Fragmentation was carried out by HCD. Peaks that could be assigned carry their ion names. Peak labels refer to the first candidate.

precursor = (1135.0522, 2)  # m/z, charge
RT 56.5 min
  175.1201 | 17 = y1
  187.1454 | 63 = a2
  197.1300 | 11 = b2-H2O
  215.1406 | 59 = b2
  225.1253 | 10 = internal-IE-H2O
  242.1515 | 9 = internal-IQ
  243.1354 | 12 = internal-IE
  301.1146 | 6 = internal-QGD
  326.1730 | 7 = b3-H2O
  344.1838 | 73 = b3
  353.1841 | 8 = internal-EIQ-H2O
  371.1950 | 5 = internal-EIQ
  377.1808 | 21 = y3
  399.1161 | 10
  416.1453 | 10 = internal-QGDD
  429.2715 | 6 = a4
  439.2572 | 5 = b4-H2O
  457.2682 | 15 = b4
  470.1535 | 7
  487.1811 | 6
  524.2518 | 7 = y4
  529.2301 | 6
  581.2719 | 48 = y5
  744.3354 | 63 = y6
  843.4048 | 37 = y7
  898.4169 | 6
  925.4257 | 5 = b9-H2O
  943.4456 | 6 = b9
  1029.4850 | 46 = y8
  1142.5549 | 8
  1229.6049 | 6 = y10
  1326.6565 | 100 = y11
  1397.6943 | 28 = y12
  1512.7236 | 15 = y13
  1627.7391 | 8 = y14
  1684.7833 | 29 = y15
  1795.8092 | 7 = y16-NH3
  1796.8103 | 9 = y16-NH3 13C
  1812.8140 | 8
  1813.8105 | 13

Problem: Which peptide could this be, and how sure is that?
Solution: TIEIQGDDAPSLWVYGFSDR
Estimated confidence: 99%
Runners-up: none